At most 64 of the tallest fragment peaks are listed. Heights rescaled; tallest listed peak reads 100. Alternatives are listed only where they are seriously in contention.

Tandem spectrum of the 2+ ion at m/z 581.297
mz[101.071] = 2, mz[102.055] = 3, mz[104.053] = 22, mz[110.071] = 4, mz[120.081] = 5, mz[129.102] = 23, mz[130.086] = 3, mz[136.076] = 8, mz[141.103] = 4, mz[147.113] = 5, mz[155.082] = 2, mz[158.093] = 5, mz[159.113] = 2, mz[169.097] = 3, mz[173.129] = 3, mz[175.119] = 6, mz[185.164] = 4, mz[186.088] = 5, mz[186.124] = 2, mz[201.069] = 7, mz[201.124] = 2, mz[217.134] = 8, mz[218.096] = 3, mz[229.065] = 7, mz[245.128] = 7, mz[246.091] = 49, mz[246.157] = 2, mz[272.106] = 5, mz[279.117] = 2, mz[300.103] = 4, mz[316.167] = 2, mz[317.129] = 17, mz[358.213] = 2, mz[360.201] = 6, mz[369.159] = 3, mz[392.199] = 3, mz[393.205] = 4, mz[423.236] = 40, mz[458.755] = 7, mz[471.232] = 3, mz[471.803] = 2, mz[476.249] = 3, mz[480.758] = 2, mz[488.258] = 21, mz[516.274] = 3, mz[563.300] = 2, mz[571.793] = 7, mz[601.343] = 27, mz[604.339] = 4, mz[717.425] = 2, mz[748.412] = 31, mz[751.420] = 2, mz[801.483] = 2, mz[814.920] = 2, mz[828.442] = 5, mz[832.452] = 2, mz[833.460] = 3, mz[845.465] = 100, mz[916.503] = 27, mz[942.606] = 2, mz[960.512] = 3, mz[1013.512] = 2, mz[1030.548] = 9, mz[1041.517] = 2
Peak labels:
  175.12 y1
  246.16 y2
  360.20 y3
  488.26 y4
  601.34 y5
  748.41 y6
  845.47 y7
  423.24 y7(2+)
  916.50 y8
  458.76 y8(2+)
  1030.55 y9
  246.09 b2
  317.13 b3
  158.09 y1-NH3
  471.23 y4-NH3
  828.44 y7-NH3
  1013.51 y9-NH3
  229.07 b2-NH3
  300.10 b3-NH3
  218.10 a2
  141.10 internal AP-CO
  169.10 internal AP
  186.09 internal NA
  217.13 internal PF-CO
  245.13 internal PF
  316.17 internal APF
  358.21 internal PFI
  101.07 Imm-Q
  104.05 Imm-M
  120.08 Imm-F
Candidate: MNAPFIQNAR, 99%
Mods: none; Chemical formula: C50H80N16O14S; Monoisotopic mass: 1160.5761 Da; Intensity explained: 77%; From protein: Probable tRNA pseudouridine synthase D (truD, A0A8T4CK36); Precursor neutral mass: 1160.579 Da; Order not shown by the fragments: none

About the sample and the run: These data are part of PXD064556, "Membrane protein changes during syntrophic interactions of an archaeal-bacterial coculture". The study's record names Nitratidesulfovibrio vulgaris str. Hildenborough and Methanococcus maripaludis S2. Conditions of this sample: treatment: monoculture; material: whole cells; medium: CCMA medium, anaerobic, 37 °C; time: stationary phase. Cleavage enzyme: trypsin. Data were collected with HCD fragmentation on Orbitrap Exploris 480.